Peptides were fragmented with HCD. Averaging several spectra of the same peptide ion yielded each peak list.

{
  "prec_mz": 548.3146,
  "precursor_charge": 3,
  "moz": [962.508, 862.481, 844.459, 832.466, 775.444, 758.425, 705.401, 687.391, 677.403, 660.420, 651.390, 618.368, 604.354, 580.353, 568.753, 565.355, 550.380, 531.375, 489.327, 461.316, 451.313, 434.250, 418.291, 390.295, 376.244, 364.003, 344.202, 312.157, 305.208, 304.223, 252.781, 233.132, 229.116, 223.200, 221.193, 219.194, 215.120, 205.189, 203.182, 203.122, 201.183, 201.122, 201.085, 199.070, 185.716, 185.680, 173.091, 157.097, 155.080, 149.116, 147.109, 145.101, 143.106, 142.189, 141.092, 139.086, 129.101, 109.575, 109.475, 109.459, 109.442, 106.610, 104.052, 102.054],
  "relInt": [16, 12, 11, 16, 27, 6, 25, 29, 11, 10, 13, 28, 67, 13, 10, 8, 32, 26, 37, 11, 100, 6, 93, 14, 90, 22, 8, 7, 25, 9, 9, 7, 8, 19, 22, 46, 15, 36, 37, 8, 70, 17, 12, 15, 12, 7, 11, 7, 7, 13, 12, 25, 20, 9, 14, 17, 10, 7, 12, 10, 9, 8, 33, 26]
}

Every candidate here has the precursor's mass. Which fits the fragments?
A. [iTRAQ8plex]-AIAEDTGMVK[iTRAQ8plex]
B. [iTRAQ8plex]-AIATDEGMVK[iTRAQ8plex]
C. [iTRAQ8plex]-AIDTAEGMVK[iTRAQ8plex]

Answer: C ([iTRAQ8plex]-AIDTAEGMVK[iTRAQ8plex]). Match counts for b and y ions: 5 for A, 6 for B and 8 for C.

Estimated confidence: 0.99
Labelled peaks:
102.054,imm E
104.052,imm M
305.208,intact tag
376.244,b1+
434.250,y5++
451.313,y1+
489.327,b2+
550.380,y2+
604.354,b3+
677.403,a4+
687.391,b4-H2O+
705.401,b4+
758.425,b5-H2O+
962.508,b7+